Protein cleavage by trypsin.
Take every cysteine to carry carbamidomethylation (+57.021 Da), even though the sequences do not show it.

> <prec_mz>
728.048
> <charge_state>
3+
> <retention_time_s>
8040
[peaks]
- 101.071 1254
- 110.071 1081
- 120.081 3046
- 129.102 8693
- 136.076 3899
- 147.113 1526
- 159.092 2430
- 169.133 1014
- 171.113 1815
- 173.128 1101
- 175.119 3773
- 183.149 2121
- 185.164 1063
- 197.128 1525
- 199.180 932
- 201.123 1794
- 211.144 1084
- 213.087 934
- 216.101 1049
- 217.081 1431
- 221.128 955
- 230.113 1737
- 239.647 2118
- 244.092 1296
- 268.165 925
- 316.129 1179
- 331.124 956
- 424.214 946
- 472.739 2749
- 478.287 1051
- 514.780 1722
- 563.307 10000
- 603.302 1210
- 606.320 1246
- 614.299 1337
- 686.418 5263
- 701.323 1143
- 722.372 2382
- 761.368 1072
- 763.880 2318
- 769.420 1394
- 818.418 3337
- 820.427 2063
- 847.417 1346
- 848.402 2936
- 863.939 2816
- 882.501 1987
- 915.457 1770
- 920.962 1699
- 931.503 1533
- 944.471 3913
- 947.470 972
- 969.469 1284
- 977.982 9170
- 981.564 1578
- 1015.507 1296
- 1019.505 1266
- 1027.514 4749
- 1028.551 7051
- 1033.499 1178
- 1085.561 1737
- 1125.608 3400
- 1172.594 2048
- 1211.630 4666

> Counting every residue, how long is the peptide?
It contains 18 residues.

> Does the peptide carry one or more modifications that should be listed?
No, there is none to report.

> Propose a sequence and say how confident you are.
KVNNSIQFLSETVEDFRR
Probability correct: 99%

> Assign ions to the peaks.
immonium Q: 101.071
immonium F: 120.081
y1: 175.119
b2-NH3: 211.144
y3++: 239.647
y3: 478.287
y12++: 763.880
y13++: 820.427
y14++: 863.939
y15++: 920.962
b8: 931.503
y16-NH3++: 969.469
y16++: 977.982
y17++: 1027.514
y8-H2O: 1033.499

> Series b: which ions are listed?
b8.